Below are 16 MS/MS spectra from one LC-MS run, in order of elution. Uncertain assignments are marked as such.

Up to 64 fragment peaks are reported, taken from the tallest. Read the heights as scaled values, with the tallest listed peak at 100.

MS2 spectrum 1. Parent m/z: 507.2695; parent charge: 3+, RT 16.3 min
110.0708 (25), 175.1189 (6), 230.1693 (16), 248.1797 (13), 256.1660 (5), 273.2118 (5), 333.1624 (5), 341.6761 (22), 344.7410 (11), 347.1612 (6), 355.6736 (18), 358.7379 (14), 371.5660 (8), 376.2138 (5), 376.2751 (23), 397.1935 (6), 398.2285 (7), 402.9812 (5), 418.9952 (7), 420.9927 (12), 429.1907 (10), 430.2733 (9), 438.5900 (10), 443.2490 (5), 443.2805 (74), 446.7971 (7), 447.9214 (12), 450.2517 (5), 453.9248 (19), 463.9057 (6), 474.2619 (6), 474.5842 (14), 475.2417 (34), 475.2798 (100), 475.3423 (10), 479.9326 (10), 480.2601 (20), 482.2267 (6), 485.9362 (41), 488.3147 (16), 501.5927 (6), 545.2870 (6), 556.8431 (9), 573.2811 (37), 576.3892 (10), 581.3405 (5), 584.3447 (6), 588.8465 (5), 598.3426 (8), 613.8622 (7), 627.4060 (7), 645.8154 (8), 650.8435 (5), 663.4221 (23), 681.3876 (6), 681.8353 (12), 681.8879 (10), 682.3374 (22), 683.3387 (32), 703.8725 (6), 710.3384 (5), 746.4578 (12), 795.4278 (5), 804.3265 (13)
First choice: [TMT6plex]-DNNHM[Oxidation]STVK[TMT6plex]
Estimated confidence: 0.99
Matched intensity: 28%
From protein: Complement C3 (C3, A0ABI8ASK7)
Organism: Felis catus
Fragment annotation: [(485.9362, "precursor-CH4SO+++"), (573.2811, "b(3)"), (110.0708, "H immonium"), (663.4221, "y(4)"), (376.2751, "y(1)"), (355.6736, "b(4)++"), (230.1693, "cleaved tag"), (746.4578, "y(5)-CH4SO"), (475.3423, "y(2)"), (429.1907, "b(5)++"), (576.3892, "y(3)"), (501.5927, "precursor-NH3+++"), (474.2619, "y(6)++"), (545.2870, "a(3)"), (347.1612, "b(4)-NH3++"), (710.3384, "b(4)")]

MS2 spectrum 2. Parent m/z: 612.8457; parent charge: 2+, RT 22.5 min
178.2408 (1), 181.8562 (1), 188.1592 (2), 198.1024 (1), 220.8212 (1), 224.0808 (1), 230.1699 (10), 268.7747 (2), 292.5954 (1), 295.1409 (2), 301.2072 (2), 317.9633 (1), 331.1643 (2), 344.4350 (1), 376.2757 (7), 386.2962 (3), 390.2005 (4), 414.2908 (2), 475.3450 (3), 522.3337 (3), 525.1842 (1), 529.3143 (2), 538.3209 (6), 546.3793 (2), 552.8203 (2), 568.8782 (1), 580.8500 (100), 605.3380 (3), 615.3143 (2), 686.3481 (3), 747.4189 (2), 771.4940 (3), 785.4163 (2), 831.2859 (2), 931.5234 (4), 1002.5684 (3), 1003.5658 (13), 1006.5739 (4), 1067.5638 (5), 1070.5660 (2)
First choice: [TMT6plex]-C[Carbamidomethyl]M[Oxidation]AAAVK[TMT6plex]
Estimated confidence: 0.90
Matched intensity: 64%
From protein: 3-oxoacyl-[acyl-carrier-protein] synthase, mitochondrial (OXSM, A0ABI7X152)
Organism: Felis catus
Fragment annotation: [(580.8500, "precursor-CH4SO++"), (230.1699, "cleaved tag"), (376.2757, "y(1)"), (390.2005, "b(1)"), (771.4940, "y(6)-CH4SO"), (686.3481, "b(5)-CH4SO"), (475.3450, "y(2)"), (785.4163, "b(6)-CH4SO"), (615.3143, "b(4)-CH4SO"), (546.3793, "y(3)")]

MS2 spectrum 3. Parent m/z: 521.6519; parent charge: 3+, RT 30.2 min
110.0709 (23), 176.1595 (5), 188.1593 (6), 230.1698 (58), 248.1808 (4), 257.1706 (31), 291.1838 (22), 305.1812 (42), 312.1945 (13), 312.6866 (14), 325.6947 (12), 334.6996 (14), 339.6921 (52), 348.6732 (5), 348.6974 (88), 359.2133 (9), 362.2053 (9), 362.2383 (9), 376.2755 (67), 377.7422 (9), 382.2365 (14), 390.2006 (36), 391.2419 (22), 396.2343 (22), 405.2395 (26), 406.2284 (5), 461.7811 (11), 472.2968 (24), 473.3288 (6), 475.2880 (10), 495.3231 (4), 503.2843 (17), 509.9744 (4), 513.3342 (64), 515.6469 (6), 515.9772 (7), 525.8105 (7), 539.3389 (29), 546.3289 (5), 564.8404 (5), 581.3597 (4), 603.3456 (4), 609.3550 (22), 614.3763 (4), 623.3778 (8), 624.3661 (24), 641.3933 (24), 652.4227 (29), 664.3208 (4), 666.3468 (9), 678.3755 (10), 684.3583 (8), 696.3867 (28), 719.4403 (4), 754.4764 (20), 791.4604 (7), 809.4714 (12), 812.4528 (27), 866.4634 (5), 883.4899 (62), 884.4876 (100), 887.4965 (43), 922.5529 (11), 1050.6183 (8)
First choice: [TMT6plex]-EHLISLQHK[TMT6plex]
Estimated confidence: 0.75
Other possibilities: something unlisted (prob. 0.25)
Fragment annotation: [(376.2755, "y(1)"), (513.3342, "y(2)"), (230.1698, "cleaved tag"), (305.1812, "b(3)++"), (257.1706, "y(2)++"), (405.2395, "b(5)++"), (641.3933, "y(3)"), (624.3661, "y(3)-NH3"), (110.0709, "H immonium"), (396.2343, "b(5)-H2O++"), (609.3550, "b(3)"), (754.4764, "y(4)"), (312.6866, "y(3)-NH3++"), (809.4714, "b(5)"), (922.5529, "b(6)"), (461.7811, "b(6)++"), (359.2133, "b(1)"), (377.7422, "y(4)++"), (1050.6183, "b(7)"), (623.3778, "y(3)-H2O"), (791.4604, "b(5)-H2O"), (525.8105, "b(7)++"), (515.9772, "precursor-NH3+++"), (515.6469, "precursor-H2O+++"), (495.3231, "y(2)-H2O"), (581.3597, "a(3)")]

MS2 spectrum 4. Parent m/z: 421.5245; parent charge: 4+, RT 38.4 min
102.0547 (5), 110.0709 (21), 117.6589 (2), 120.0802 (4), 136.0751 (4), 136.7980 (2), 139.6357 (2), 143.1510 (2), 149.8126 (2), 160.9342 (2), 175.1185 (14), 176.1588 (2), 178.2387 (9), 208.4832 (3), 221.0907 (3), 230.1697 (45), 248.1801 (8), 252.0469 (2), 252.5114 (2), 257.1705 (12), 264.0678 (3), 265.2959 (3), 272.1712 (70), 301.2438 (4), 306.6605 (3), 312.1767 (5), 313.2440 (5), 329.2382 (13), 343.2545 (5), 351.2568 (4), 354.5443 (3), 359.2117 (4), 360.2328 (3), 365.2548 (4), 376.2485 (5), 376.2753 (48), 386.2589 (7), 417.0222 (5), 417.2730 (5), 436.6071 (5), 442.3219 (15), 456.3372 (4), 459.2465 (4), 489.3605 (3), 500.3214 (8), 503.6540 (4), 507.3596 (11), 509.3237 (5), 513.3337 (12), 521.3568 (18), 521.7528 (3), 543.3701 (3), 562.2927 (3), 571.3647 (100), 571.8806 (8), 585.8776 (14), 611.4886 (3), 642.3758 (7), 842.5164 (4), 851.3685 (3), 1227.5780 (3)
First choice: [TMT6plex]-VLELK[TMT6plex]EHK[TMT6plex]
Estimated confidence: 0.99
Matched intensity: 58%
From protein: RRM domain-containing protein (HNRNPDL, A0ABI7Z3V7)
Organism: Felis catus
Fragment annotation: [(571.3647, "b(3)"), (376.2753, "y(1)"), (230.1697, "cleaved tag"), (110.0709, "H immonium"), (521.3568, "b(5)++"), (442.3219, "b(2)"), (585.8776, "b(6)++"), (329.2382, "b(1)"), (513.3337, "y(2)"), (257.1705, "y(2)++"), (500.3214, "y(4)++"), (642.3758, "y(3)"), (417.2730, "precursor-H2O++++ iso1"), (102.0547, "E immonium"), (436.6071, "b(7)+++"), (417.0222, "precursor-H2O++++"), (301.2438, "a(1)"), (543.3701, "a(3)")]

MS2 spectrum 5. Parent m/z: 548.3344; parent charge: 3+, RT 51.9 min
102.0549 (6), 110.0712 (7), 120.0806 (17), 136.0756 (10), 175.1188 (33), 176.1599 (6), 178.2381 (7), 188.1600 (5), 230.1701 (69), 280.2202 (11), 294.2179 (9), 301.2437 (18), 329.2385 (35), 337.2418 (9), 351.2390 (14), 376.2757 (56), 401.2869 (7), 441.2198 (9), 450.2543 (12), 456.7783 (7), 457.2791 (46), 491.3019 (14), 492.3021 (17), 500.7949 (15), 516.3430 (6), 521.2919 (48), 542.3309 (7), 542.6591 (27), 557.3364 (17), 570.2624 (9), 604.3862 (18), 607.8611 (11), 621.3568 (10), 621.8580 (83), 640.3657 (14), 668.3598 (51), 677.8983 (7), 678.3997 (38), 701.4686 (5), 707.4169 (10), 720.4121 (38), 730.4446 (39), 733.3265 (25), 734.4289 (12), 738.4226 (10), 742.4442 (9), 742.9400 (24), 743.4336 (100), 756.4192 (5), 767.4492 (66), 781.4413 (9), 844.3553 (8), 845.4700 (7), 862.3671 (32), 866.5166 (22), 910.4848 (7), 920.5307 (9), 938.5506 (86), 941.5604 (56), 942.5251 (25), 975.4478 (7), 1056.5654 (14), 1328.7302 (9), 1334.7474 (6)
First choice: [TMT6plex]-K[TMT6plex]NPDSLELIR
Estimated confidence: 0.99
Matched intensity: 32%
From protein: Argininosuccinate lyase (ASL, A0ABI7XXS6)
Organism: Felis catus
Fragment annotation: [(621.8580, "b(7)++"), (230.1701, "cleaved tag"), (457.2791, "b(4)++"), (730.4446, "y(6)"), (678.3997, "b(8)++"), (175.1188, "y(1)"), (542.6591, "precursor-NH3+++"), (942.5251, "y(8)"), (557.3364, "b(6)++"), (500.7949, "b(5)++"), (1056.5654, "y(9)"), (351.2390, "b(2)++"), (294.2179, "b(1)++"), (401.2869, "y(3)"), (845.4700, "y(7)"), (542.3309, "precursor-H2O+++"), (102.0549, "E immonium"), (701.4686, "b(2)")]
Probably co-isolated: [TMT6plex]-GYAFIEYEHER (3+), giving y(3) 441.2198, b(2) 450.2543, b(3) 521.2919, y(4) 570.2624, b(4) 668.3598, y(5) 733.3265, b(5) 781.4413, y(6) 862.3671, b(6) 910.4848, y(7) 975.4478

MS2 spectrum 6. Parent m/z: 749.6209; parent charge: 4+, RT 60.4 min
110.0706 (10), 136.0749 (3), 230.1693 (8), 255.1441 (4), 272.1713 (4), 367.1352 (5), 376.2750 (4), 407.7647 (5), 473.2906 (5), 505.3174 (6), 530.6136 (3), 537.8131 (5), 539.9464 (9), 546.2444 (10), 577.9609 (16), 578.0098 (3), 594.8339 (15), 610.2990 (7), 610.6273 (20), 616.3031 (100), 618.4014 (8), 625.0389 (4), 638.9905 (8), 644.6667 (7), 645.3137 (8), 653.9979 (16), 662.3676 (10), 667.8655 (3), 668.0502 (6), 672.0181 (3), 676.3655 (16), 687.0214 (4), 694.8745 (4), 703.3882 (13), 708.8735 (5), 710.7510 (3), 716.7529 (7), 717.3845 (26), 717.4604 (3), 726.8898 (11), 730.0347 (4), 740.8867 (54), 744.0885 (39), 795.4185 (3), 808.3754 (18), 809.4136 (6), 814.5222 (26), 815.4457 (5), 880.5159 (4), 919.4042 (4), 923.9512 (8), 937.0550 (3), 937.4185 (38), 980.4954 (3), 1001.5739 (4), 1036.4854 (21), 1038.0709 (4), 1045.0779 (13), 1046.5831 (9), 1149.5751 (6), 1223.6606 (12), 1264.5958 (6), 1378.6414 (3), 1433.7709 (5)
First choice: [TMT6plex]-ETQK[TMT6plex]ENYEHNDLVEYVC[Carbamidomethyl]NPR
Estimated confidence: 0.99
Matched intensity: 58%
From protein: Sushi domain-containing protein (CFH, A0ABI7ZF47)
Organism: Felis catus
Fragment annotation: [(616.3031, "b(11)+++"), (740.8867, "b(8)++"), (937.4185, "y(7)"), (1036.4854, "y(8)"), (808.3754, "y(6)"), (676.3655, "b(7)++"), (577.9609, "b(10)+++"), (653.9979, "b(12)+++"), (594.8339, "b(6)++"), (546.2444, "y(4)"), (110.0706, "H immonium"), (539.9464, "b(9)+++"), (230.1693, "cleaved tag"), (923.9512, "b(11)++"), (645.3137, "y(5)"), (1149.5751, "y(9)"), (809.4136, "b(9)++"), (1264.5958, "y(10)"), (537.8131, "b(5)++"), (473.2906, "b(4)++"), (367.1352, "int. HND"), (687.0214, "b(13)+++"), (272.1713, "y(2)"), (919.4042, "y(7)-H2O"), (730.0347, "b(14)+++"), (255.1441, "y(2)-NH3"), (136.0749, "Y immonium"), (980.4954, "b(12)++"), (1378.6414, "y(11)")]

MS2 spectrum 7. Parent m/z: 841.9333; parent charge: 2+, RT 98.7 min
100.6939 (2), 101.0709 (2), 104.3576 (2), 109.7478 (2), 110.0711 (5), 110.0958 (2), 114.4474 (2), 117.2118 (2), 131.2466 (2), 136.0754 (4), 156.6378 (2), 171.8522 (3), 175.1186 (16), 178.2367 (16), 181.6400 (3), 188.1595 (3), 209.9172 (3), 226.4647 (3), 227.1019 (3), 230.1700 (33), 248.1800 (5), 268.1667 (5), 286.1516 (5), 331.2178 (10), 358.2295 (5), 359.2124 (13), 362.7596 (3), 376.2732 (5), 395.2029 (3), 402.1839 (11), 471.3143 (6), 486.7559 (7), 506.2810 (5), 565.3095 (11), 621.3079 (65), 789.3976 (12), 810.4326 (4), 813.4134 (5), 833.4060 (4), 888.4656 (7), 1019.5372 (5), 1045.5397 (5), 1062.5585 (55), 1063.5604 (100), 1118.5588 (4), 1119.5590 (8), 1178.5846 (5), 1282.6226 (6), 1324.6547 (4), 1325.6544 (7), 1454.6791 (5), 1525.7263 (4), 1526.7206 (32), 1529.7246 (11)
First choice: [TMT6plex]-EFDPAVTEYVQR
Estimated confidence: 0.99
Matched intensity: 46%
From protein: Fructose-1,6-bisphosphatase 1 (FBP1, A0ABI7WF20)
Organism: Felis catus
Fragment annotation: [(621.3079, "b(3)"), (1062.5585, "y(9)"), (230.1700, "cleaved tag"), (175.1186, "y(1)"), (359.2124, "b(1)"), (789.3976, "b(5)"), (565.3095, "y(4)"), (331.2178, "a(1)"), (888.4656, "b(6)"), (286.1516, "y(2)-NH3"), (506.2810, "b(2)"), (1045.5397, "y(9)-NH3"), (268.1667, "int. PAV"), (136.0754, "Y immonium"), (1118.5588, "b(8)"), (1324.6547, "y(11)"), (101.0709, "Q immonium")]

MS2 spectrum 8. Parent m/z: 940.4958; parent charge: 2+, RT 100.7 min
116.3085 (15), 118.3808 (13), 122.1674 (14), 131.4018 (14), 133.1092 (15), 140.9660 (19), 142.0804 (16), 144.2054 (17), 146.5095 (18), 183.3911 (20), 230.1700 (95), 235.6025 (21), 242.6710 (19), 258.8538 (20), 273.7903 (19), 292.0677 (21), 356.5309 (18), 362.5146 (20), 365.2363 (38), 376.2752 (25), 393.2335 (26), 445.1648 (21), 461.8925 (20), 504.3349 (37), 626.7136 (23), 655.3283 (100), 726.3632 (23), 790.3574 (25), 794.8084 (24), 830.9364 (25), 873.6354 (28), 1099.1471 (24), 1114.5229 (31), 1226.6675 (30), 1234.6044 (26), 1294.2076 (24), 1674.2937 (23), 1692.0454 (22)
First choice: [TMT6plex]-YFDAATSEYVQK[TMT6plex]
Estimated confidence: 0.99
Matched intensity: 38%
From protein: Fructose-1,6-bisphosphatase isozyme 2 (FBP2, A0ABI7WG32)
Organism: Felis catus
Fragment annotation: [(655.3283, "b(3)"), (230.1700, "cleaved tag"), (365.2363, "a(1)"), (504.3349, "y(2)"), (1114.5229, "b(8)"), (393.2335, "b(1)"), (376.2752, "y(1)"), (726.3632, "b(4)")]

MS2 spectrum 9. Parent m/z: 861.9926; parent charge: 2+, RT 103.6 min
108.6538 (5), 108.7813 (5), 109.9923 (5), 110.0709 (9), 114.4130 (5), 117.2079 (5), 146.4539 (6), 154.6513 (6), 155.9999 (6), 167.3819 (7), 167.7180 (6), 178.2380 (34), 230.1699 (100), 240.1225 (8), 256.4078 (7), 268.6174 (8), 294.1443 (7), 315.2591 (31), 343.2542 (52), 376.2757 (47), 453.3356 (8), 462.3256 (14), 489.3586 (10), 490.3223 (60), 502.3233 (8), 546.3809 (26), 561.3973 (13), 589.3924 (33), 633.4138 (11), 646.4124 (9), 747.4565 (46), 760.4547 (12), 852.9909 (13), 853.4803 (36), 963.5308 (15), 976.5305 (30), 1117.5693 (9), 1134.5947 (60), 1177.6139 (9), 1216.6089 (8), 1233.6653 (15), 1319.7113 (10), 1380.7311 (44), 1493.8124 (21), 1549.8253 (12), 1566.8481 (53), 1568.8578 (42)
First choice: [TMT6plex]-LFVGNTDNSGLK[TMT6plex]
Estimated confidence: 0.99
Matched intensity: 71%
From protein: Milk fat globule EGF and factor V/VIII domain containing (MFGE8, A0ABI7YUF9)
Organism: Felis catus
Fragment annotation: [(230.1699, "cleaved tag"), (490.3223, "b(2)"), (1134.5947, "y(9)"), (343.2542, "b(1)"), (376.2757, "y(1)"), (747.4565, "y(5)"), (1380.7311, "y(11)"), (853.4803, "precursor-NH3++"), (589.3924, "b(3)"), (315.2591, "a(1)"), (976.5305, "b(7)"), (546.3809, "y(3)"), (1233.6653, "y(10)"), (963.5308, "y(7)"), (462.3256, "a(2)"), (852.9909, "precursor-H2O++"), (561.3973, "a(3)"), (760.4547, "b(5)"), (633.4138, "y(4)"), (489.3586, "y(2)"), (1177.6139, "b(9)"), (646.4124, "b(4)"), (1117.5693, "y(9)-NH3"), (1216.6089, "b(10)-H2O")]

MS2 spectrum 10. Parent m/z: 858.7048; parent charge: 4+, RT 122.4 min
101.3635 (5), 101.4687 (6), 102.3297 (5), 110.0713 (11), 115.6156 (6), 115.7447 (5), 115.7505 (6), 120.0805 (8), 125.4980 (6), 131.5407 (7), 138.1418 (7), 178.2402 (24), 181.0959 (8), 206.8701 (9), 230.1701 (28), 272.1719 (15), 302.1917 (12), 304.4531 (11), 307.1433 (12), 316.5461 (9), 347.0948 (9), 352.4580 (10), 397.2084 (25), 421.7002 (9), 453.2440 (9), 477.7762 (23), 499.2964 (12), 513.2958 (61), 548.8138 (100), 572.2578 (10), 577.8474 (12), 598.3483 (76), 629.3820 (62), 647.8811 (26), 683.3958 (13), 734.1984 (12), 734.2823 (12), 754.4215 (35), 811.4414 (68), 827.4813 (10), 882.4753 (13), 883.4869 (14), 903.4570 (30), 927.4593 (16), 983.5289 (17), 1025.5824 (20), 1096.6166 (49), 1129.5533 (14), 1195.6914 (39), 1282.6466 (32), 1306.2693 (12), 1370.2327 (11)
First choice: [Acetyl]-AASK[TMT6plex]PVEAAVVAAAAPSSGSGVGGGGATAGPGTGGLPR
Estimated confidence: 0.90
Matched intensity: 69%
From protein: Translocase of outer mitochondrial membrane 70 (TOMM70, A0ABI7X7H0)
Organism: Felis catus
Fragment annotation: [(548.8138, "b(9)++"), (598.3483, "b(10)++"), (811.4414, "y(9)"), (629.3820, "b(4)"), (513.2958, "b(8)++"), (1096.6166, "b(9)"), (1195.6914, "b(10)"), (754.4215, "y(8)"), (1282.6466, "y(16)"), (230.1701, "cleaved tag"), (647.8811, "b(11)++"), (397.2084, "int. PVEA"), (477.7762, "b(7)++"), (1025.5824, "b(8)"), (983.5289, "y(11)"), (927.4593, "y(23)++"), (272.1719, "y(2)"), (882.4753, "y(10)"), (683.3958, "b(12)++"), (499.2964, "y(5)")]

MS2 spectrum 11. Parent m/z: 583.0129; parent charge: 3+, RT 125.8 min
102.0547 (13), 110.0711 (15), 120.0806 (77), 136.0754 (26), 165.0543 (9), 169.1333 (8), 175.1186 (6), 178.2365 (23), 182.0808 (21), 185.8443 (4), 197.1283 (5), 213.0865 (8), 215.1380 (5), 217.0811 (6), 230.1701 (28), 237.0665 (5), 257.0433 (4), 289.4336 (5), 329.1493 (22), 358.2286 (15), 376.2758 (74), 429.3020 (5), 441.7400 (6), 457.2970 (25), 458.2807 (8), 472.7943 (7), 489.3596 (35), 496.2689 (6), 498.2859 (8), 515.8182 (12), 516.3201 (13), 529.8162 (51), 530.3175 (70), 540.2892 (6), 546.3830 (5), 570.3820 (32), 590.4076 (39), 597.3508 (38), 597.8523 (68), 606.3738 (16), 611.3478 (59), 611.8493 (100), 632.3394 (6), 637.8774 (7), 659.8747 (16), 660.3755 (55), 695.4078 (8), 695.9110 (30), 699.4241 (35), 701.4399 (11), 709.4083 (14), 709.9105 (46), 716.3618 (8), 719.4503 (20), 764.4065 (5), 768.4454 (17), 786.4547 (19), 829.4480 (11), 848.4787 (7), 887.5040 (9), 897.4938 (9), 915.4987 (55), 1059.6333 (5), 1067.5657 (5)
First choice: [TMT6plex]-QVLESELETLK[TMT6plex]
Estimated confidence: 0.99
Matched intensity: 32%
From protein: Periplakin (PPL, A0ABI7WEE3)
Organism: Felis catus
Fragment annotation: [(376.2758, "y(1)"), (915.4987, "b(6)"), (590.4076, "y(3)"), (699.4241, "b(4)"), (489.3596, "y(2)"), (570.3820, "b(3)"), (230.1701, "cleaved tag"), (457.2970, "b(2)"), (719.4503, "y(4)"), (786.4547, "b(5)"), (768.4454, "b(5)-H2O"), (358.2286, "b(1)"), (102.0547, "E immonium"), (701.4399, "y(4)-H2O"), (897.4938, "b(6)-H2O"), (887.5040, "a(6)"), (695.4078, "y(10)++"), (429.3020, "a(2)")]

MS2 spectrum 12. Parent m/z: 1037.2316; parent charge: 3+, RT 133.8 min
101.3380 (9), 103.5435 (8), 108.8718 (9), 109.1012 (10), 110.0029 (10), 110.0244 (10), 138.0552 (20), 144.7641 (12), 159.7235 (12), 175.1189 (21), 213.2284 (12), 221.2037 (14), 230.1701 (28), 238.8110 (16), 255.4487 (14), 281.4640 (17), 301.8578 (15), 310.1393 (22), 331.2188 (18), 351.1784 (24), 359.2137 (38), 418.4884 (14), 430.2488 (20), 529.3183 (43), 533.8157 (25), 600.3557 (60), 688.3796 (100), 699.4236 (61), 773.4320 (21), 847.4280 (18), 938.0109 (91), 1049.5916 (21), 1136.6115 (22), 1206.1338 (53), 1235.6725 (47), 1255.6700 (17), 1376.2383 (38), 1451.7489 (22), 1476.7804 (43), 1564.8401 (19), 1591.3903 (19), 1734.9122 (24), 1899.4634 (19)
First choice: [TMT6plex]-EAVAVPNRPPDAVLTDVTSLNQAALYR
Estimated confidence: 0.90
Matched intensity: 69%
From protein: Hydroxysteroid 17-beta dehydrogenase 4 (HSD17B4, A0ABI7YI61)
Organism: Felis catus
Fragment annotation: [(688.3796, "b(11)++"), (938.0109, "b(16)++"), (699.4236, "b(5)"), (600.3557, "b(4)"), (1206.1338, "y(22)++"), (1235.6725, "y(11)"), (529.3183, "b(3)"), (1376.2383, "y(26)++"), (359.2137, "b(1)"), (230.1701, "cleaved tag"), (533.8157, "b(8)++"), (310.1393, "int. PPD"), (1136.6115, "y(10)"), (1451.7489, "y(13)"), (1049.5916, "b(8)-NH3"), (175.1189, "y(1)"), (773.4320, "b(13)++"), (430.2488, "b(2)"), (1564.8401, "y(14)"), (331.2188, "a(1)"), (1255.6700, "y(23)++")]

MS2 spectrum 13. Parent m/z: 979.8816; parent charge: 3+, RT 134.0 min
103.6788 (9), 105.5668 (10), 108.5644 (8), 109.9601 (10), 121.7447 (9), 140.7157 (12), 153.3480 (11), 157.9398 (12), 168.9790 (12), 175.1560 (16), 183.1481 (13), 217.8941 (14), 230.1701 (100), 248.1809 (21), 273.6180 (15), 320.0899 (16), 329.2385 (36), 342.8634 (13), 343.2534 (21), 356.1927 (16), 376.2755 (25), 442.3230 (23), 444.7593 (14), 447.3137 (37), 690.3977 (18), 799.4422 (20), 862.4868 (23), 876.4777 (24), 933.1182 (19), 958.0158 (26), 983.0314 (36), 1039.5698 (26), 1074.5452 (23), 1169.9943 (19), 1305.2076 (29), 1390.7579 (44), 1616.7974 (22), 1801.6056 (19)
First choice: [TMT6plex]-VIATFAC[Carbamidomethyl]SGEK[TMT6plex]EVNLAVQDAK[TMT6plex]
Estimated confidence: 0.90
Matched intensity: 43%
From protein: Aldehyde dehydrogenase domain-containing protein (ALDH9A1, A0ABI7W1L9)
Organism: Felis catus
Fragment annotation: [(230.1701, "cleaved tag"), (447.3137, "y(2)"), (329.2385, "b(1)"), (983.0314, "b(14)++"), (1305.2076, "y(20)++"), (1039.5698, "b(15)++"), (376.2755, "y(1)"), (876.4777, "b(12)++"), (442.3230, "b(2)"), (690.3977, "y(4)")]

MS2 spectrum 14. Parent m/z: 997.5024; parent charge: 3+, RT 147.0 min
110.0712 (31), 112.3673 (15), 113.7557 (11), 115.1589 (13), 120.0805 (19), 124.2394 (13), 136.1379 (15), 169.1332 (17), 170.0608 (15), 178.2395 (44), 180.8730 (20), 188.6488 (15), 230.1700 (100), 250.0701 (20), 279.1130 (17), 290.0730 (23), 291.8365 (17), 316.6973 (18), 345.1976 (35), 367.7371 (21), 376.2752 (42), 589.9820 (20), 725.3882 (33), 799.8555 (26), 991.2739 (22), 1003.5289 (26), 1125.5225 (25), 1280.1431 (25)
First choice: [TMT6plex]-DSPVLFDFFEDTQPYRDQANK[TMT6plex]
Estimated confidence: 0.90
Matched intensity: 44%
From protein: Histidine-rich glycoprotein (HRG, A0ABI7ZG80)
Organism: Felis catus
Fragment annotation: [(230.1700, "cleaved tag"), (376.2752, "y(1)"), (345.1976, "b(1)"), (725.3882, "y(10)++"), (1003.5289, "b(7)"), (1280.1431, "y(19)++"), (1125.5225, "y(16)++"), (120.0805, "F immonium")]

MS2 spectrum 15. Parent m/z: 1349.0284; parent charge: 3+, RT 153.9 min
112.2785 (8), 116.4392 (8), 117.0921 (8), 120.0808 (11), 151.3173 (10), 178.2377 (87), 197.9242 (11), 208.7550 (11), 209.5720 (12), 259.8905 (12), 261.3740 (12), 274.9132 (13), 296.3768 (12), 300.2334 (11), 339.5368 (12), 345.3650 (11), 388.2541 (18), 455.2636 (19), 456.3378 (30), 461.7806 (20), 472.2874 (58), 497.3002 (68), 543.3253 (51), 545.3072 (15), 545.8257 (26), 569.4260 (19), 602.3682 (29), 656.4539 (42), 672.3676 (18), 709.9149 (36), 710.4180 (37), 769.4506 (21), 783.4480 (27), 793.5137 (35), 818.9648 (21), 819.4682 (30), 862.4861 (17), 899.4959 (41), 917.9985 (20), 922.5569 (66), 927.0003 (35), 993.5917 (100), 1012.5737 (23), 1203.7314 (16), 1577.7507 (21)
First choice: [TMT6plex]-LLISHEAPLTGGFASEISSTVQEEC[Carbamidomethyl]FLNLEAPISR
Estimated confidence: 0.99
Matched intensity: 77%
From protein: 3-methyl-2-oxobutanoate dehydrogenase (2-methylpropanoyl-transferring) (BCKDHB, A0ABI7XGS7)
Organism: Felis catus
Fragment annotation: [(993.5917, "b(7)"), (497.3002, "b(7)++"), (922.5569, "b(6)"), (472.2874, "y(4)"), (543.3253, "y(5)"), (656.4539, "b(4)"), (899.4959, "y(8)"), (710.4180, "b(12)++ iso1"), (709.9149, "b(12)++"), (927.0003, "b(16)++"), (793.5137, "b(5)"), (456.3378, "b(2)"), (819.4682, "b(14)++ iso1"), (602.3682, "b(9)++"), (783.4480, "b(13)++"), (545.8257, "b(8)++"), (1012.5737, "y(9)"), (1577.7507, "y(13)"), (818.9648, "b(14)++"), (461.7806, "b(6)++"), (917.9985, "b(16)-H2O++"), (569.4260, "b(3)"), (455.2636, "y(4)-NH3"), (672.3676, "y(6)"), (388.2541, "b(5)-H2O++"), (862.4861, "b(15)++"), (1203.7314, "b(9)"), (120.0808, "F immonium")]

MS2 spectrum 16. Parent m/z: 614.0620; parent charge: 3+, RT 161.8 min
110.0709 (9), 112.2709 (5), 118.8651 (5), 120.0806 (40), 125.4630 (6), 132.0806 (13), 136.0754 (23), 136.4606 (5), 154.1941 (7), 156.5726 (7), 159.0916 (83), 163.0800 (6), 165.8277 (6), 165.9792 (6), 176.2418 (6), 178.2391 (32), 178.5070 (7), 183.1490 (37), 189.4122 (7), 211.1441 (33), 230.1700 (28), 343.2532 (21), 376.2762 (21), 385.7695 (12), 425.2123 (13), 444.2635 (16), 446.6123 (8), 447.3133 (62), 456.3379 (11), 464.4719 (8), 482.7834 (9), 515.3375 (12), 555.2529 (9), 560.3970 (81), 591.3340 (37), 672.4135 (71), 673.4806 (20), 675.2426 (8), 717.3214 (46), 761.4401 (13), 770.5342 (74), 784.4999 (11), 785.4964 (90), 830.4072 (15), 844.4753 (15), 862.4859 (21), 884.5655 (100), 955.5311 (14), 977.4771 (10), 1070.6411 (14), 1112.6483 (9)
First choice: [TMT6plex]-ILTDIVWPIIAK[TMT6plex]
Estimated confidence: 0.99
Matched intensity: 62%
From protein: BHLH domain-containing protein (COASY, A0ABI7X255)
Organism: Felis catus
Fragment annotation: [(884.5655, "b(6)"), (785.4964, "b(5)"), (159.0916, "W immonium"), (560.3970, "y(3)"), (770.5342, "y(5)"), (672.4135, "b(4)"), (447.3133, "y(2)"), (183.1490, "int. PI-CO"), (211.1441, "int. PI"), (230.1700, "cleaved tag"), (343.2532, "b(1)"), (376.2762, "y(1)"), (673.4806, "y(4)"), (1070.6411, "b(7)"), (385.7695, "y(5)++"), (456.3379, "b(2)")]
Probably co-isolated: [TMT6plex]-DVFLGTFLYEYSR (3+), giving y(3) 425.2123, b(2) 444.2635, b(3) 591.3340, y(5) 717.3214, b(5) 761.4401, y(6) 830.4072, b(6) 862.4859, y(7) 977.4771

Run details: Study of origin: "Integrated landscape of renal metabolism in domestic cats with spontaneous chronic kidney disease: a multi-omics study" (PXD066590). Sample species: Felis catus. Cleaved with trypsin. Instrument used: Orbitrap Fusion Lumos.